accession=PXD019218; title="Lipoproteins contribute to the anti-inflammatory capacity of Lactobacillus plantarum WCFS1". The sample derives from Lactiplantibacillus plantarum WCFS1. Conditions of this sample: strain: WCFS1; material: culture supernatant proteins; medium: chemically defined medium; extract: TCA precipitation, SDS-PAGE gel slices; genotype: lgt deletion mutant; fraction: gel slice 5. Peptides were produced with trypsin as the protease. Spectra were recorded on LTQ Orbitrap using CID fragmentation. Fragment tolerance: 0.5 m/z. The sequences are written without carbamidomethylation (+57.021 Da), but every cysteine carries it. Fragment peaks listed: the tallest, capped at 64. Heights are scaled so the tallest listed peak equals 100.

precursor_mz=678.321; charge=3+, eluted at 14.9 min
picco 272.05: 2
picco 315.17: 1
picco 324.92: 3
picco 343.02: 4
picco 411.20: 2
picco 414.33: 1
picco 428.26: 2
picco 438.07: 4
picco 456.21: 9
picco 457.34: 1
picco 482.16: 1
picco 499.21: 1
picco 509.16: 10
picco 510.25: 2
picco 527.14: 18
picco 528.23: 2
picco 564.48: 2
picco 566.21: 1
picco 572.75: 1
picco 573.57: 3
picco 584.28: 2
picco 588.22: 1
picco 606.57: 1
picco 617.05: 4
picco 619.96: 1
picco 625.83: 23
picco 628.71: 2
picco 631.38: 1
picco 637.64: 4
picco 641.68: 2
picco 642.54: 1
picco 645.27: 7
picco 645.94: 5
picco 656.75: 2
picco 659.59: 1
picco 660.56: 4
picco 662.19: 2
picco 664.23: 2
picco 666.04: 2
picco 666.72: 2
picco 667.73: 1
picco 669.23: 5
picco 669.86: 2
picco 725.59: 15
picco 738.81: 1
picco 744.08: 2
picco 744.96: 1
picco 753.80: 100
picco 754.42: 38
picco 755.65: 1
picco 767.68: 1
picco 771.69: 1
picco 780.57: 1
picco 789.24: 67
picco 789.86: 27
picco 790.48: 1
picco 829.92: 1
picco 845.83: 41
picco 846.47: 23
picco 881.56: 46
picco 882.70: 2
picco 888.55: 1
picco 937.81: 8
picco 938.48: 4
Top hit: SALALAGCGSSSSSSSSSSSKK - fairly confident
Modifications: only the fixed ones
Chemical formula: C78H137N25O36S
Matched intensity: 67%
Bond coverage: 7 of 21
Protein: Lipoprotein, FMN-binding protein (lp_1070, F9UMN8)
Protein positions: 16-37
Protein's organism: Lactiplantibacillus plantarum
Peptide ends: one end was not made by the enzyme
Order taken from the database: S1-A2, G9-K22
Assigned peaks:
- b4, 343.02
- b5-H2O, 438.07
- b5, 456.21
- b5 M+1, 457.34
- b6-H2O, 509.16
- b6-H2O M+1, 510.25
- b6, 527.14
- b6 M+1, 528.23
- y20 3+, 625.83
- y14 2+, 645.27
- y15 2+, 725.59
- y16 2+, 753.80
- y17 2+, 789.24
- y18 2+, 845.83
- y19 2+, 881.56
- y20 2+, 937.81